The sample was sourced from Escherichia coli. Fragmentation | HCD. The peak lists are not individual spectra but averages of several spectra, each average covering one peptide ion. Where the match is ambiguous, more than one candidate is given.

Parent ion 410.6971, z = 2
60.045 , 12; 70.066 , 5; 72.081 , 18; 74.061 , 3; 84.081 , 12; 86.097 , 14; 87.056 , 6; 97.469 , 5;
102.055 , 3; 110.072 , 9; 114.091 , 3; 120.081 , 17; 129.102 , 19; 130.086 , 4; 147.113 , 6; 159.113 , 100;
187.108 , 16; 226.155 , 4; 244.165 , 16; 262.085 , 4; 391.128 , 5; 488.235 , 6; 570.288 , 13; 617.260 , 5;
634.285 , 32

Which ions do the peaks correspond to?
147.113 is y1, 244.165 is y2, 634.285 is y5, 187.108 is b2, 129.102 is y1-H2O, 130.086 is y1-NH3, 226.155 is y2-H2O, 570.288 is y5-CH4SO, 617.260 is y5-NH3, 60.045 is a1, 159.113 is a2, 262.085 is internal NM(+15.99), 391.128 is internal NM(+15.99)E, 70.066 is immonium P, 72.081 is immonium V, 84.081 is immonium K-NH3, 87.056 is immonium N, 102.055 is immonium E

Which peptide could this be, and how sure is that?
SVNM(+15.99)EPK
Conf.: 99%

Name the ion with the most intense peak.
m/z 159.113 is identified as a2, representing the first 2 residues (SV), charge 1+, minus CO.

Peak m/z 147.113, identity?
The peak at m/z 147.113 is y1: the last residue (K), charge 1+.

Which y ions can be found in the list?
y1, y2 and y5.

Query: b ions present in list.
b2.